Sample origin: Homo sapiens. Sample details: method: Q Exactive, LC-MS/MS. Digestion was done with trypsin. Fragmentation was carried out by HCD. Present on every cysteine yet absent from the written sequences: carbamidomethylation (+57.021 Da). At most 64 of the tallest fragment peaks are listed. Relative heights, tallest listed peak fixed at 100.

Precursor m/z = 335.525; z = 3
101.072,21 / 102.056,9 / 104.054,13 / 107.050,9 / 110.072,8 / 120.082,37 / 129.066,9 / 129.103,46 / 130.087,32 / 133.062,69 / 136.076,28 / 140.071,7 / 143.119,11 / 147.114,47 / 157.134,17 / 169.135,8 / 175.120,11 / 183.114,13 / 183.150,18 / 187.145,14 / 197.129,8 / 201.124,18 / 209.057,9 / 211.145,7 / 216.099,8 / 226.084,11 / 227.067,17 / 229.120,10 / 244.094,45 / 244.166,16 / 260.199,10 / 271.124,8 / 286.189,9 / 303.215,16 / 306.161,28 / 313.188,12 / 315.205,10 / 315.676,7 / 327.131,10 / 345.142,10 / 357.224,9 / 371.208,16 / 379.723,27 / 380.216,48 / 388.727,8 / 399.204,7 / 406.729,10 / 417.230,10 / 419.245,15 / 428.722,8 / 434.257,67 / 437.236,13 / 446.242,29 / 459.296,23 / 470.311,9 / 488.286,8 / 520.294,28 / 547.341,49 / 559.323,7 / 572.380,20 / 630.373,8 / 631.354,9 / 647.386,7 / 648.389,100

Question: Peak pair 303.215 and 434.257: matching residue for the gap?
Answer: The residue mass of methionine (M) is 131.040, which matches the gap of 131.042.

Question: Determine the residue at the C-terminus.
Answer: Lysine, K.

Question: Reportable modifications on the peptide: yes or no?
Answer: None to report.

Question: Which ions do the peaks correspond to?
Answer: y1 +K 147.114, y2 +R 303.215, y3 +M 434.257, y4 +I 547.341, y5 +T 648.389, y6²⁺ +Q 388.727, y7²⁺ +D 446.242, b2 +LD 229.120, y1-H2O 129.103, y1-NH3 130.087, y2-NH3 286.189, y3-NH3 417.230, y5-H2O 630.373, y6-H2O²⁺ 379.723, y6-NH3²⁺ 380.216, y7-H2O²⁺ 437.236, a2 201.124, internal DQ-CO 216.099, internal DQ 244.094, internal DQT-H2O 327.131, internal DQT 345.142, immonium Q 101.072, immonium M 104.054

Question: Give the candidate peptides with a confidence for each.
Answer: LDQTIMRK, probability 99%

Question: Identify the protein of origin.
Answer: SWI/SNF-related matrix-associated actin-dependent regulator of chromatin subfamily D member 1 (SMARCD1, Q96GM5), residues 157 to 164; number of other genes with the same peptide: 1.

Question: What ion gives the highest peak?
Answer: The ion y5 accounts for m/z 648.389: the last 5 residues (TIMRK), charge 1+.

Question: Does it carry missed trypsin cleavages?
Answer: The enzyme failed to cut after R7, giving a count of 1.